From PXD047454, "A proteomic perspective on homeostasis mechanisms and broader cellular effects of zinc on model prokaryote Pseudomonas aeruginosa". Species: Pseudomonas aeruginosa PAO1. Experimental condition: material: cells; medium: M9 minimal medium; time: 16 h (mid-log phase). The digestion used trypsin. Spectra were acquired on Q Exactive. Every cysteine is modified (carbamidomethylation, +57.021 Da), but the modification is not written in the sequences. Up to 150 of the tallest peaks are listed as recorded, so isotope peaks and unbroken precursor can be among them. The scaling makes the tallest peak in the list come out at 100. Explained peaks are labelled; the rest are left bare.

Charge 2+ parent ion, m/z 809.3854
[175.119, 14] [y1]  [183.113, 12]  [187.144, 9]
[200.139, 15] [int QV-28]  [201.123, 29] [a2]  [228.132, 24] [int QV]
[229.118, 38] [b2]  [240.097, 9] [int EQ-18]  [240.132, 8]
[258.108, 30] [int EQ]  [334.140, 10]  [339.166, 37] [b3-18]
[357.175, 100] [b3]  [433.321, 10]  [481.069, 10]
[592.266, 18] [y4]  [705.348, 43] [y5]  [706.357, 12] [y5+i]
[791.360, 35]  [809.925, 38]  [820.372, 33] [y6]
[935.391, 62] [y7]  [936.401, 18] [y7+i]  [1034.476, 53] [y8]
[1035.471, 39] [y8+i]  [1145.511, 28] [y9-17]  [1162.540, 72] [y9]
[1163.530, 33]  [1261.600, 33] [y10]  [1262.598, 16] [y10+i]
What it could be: {"VEQVQVDDLACWR": 0.99}
PTMs: only the fixed ones; Elemental formula: C69H108N20O23S; Calculated mass: 1616.7617 Da; Error: -3.4 ppm; Matched intensity: 82%; Cleavages seen: 9 of 12; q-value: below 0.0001; Protein match: Putative glucose-6-phosphate 1-epimerase (PA5422, Q9HTE2); Residues: 23-35; Measured neutral mass: 1616.756 Da; Order not shown by the fragments: V1-E2, A10-W12